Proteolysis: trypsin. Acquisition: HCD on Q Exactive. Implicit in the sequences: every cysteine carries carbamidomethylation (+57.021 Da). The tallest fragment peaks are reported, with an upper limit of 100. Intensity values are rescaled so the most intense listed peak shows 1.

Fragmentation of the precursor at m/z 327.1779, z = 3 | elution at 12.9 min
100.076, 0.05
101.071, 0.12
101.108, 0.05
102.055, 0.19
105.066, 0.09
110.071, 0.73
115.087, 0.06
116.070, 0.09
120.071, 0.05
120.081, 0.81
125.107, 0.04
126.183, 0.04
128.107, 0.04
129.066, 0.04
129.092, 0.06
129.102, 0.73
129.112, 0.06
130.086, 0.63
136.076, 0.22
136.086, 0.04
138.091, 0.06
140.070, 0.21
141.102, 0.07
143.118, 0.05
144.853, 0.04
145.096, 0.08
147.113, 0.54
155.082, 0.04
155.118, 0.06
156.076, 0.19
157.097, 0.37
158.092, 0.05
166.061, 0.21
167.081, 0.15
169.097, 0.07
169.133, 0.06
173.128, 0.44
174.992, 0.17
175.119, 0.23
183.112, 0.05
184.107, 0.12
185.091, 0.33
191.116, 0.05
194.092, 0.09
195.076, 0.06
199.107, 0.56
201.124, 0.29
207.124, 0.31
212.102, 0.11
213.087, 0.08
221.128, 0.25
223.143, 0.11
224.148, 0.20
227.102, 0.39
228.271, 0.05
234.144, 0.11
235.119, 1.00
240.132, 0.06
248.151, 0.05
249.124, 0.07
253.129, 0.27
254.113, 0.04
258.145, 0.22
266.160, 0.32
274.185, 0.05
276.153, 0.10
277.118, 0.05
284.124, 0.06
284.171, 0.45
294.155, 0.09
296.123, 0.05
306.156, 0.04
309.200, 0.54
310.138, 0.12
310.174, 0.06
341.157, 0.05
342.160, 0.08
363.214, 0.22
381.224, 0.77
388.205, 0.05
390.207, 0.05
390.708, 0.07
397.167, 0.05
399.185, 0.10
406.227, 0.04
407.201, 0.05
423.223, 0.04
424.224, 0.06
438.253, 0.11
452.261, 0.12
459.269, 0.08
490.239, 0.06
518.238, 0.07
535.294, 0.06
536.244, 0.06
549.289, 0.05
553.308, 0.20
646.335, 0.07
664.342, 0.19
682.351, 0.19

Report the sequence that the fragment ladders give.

Neutral mass 978.512 Da (precursor m/z 327.1779, 3+).

Reading from the C-terminal end, the y series starts at water plus a proton (19.018):
y1 147.113: +128.095 = K
y2 284.171: +137.058 = H
y3 381.224: +97.053 = P
y4 452.261: +71.037 = A
y5 553.308: +101.047 = T
y6 682.351: +129.043 = E
MH+ minus the last y ion: 297.17 = a gap that this step does not resolve

These singly charged ions give only part of the sequence: <gap 297.17>ETAPHK.

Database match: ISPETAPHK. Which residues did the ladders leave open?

297.17 = ISP (calculated 297.169)
Its calculated mass is 978.513 Da, and the precursor gives 978.512.

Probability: 99%
What each peak is:
147.113  y1
284.171  y2
381.224  y3
191.116  y3^2+
452.261  y4
553.308  y5
682.351  y6
390.207  y7^2+
201.124  b2
129.102  y1-H2O
130.086  y1-NH3
266.160  y2-H2O
363.214  y3-H2O
535.294  y5-H2O
664.342  y6-H2O
183.112  b2-H2O
173.128  a2
306.156  int APH
399.185  int PETA
407.201  int TAPH
101.108  Imm-K
102.055  Imm-E
110.071  Imm-H